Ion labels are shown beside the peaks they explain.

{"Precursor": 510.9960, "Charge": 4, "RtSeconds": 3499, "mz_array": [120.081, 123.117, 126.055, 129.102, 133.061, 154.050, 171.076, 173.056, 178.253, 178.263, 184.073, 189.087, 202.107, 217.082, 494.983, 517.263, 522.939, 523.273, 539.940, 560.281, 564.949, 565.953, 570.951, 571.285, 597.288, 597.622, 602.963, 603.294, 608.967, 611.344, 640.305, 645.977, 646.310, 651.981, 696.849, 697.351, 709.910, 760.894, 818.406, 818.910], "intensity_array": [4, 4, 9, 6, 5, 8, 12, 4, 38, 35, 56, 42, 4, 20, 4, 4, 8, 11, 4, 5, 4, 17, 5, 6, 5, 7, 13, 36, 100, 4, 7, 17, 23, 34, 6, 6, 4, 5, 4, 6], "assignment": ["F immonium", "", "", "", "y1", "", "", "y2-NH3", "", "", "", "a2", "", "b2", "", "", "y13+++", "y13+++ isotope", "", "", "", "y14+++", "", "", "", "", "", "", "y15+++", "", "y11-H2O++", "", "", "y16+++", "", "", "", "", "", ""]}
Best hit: SEEEIREAFRVFDKDGN (90%)
Mods: none
Formula: C87H133N25O32
Calculated monoisotopic mass: 2039.9548 Da
Error: +0.0 ppm
Matched intensity: 42%
Bond coverage: 5 of 16
Residues whose order the peaks leave open: I5-G16

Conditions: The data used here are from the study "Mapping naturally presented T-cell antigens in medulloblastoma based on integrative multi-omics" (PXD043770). The sample was taken from Homo sapiens. The sample: material: brain tumor tissue; clinical group: medulloblastoma; extract: HLA class II immunoprecipitation (Tü39 and L243). Peptides analyzed as is, no protease digest. Fragmentation was carried out by HCD, with Orbitrap Fusion Lumos as the instrument.